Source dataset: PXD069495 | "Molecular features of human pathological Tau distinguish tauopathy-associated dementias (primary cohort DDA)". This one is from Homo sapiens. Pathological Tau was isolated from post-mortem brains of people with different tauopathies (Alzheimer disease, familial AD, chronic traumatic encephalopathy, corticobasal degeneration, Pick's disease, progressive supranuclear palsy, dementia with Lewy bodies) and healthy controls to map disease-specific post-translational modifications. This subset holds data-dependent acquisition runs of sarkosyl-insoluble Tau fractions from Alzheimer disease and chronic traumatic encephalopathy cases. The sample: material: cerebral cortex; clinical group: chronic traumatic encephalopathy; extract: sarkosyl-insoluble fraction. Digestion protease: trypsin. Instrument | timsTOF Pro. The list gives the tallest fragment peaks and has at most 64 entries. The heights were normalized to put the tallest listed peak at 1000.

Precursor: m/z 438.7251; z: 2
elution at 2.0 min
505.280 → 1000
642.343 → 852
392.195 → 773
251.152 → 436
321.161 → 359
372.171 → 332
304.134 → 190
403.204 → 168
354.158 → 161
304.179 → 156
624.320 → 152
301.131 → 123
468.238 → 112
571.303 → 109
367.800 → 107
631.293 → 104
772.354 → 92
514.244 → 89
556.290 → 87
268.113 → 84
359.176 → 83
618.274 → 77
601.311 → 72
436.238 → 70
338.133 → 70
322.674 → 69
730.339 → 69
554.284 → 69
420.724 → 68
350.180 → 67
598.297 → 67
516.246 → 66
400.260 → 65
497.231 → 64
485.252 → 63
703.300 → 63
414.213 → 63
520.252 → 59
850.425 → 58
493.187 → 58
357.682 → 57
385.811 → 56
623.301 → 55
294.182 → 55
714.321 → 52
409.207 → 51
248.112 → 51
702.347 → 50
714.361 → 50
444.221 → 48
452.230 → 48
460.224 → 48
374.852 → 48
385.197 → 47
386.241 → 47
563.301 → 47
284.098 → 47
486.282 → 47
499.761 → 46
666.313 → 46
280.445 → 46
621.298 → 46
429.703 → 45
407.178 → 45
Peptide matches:
#1 AYHLAC[Propionamide]K - near certain
Modified residues: propionamide on C6
Molecular formula: C39H61N11O10S
Calculated mass: 875.4324 Da
Matched intensity: 60%
Bond coverage: 6 of 6
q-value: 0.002
Protein's organism: Homo sapiens
Order not fixed by the main ion series: none
Fragment assignments:
321.16 → y2
392.20 → y3
505.28 → y4
642.34 → y5
403.20 → y6++
372.17 → b3
485.25 → b4
556.29 → b5
730.34 → b6
304.13 → y2-NH3
354.16 → b3-H2O
702.35 → a6
251.15 → int(HL)
301.13 → int(YH)
359.18 → int(LAC[Propionamide])
414.21 → int(YHL)